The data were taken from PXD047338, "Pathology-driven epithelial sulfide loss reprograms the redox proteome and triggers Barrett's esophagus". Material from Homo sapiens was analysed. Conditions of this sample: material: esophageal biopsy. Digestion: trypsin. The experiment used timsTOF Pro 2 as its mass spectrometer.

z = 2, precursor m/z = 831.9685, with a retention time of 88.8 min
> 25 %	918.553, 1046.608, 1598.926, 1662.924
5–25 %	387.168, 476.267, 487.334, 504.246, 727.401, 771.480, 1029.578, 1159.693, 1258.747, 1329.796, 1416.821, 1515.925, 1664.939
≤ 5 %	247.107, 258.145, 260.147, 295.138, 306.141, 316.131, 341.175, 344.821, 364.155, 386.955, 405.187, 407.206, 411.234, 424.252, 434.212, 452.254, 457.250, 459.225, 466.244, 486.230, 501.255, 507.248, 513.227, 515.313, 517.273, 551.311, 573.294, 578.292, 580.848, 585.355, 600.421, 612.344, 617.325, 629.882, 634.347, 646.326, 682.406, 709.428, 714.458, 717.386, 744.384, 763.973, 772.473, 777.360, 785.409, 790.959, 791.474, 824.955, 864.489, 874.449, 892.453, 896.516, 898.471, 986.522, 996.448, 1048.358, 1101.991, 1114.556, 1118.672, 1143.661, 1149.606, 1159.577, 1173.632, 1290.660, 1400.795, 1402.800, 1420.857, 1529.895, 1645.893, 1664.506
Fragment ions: {"247.11": "b2", "258.15": "int VSA", "316.13": "b3-H2O", "387.17": "b4-H2O", "405.19": "b4", "486.23": "b5-H2O", "487.33": "y4", "504.25": "b5", "600.42": "y5", "617.33": "b6", "629.88": "y11(2+)", "714.46": "y6", "771.48": "y7", "874.45": "b8-H2O", "892.45": "b8", "918.55": "y8", "1029.58": "y9-NH3", "1046.61": "y9", "1159.58": "b11-NH3", "1159.69": "y10", "1258.75": "y11", "1329.80": "y12", "1416.82": "y13", "1662.92": "precursor"}
Possible identities:
1. M[Oxidation]VSAVLQFGNIALKR	0.99
Explained intensity: 59% | Species: Homo sapiens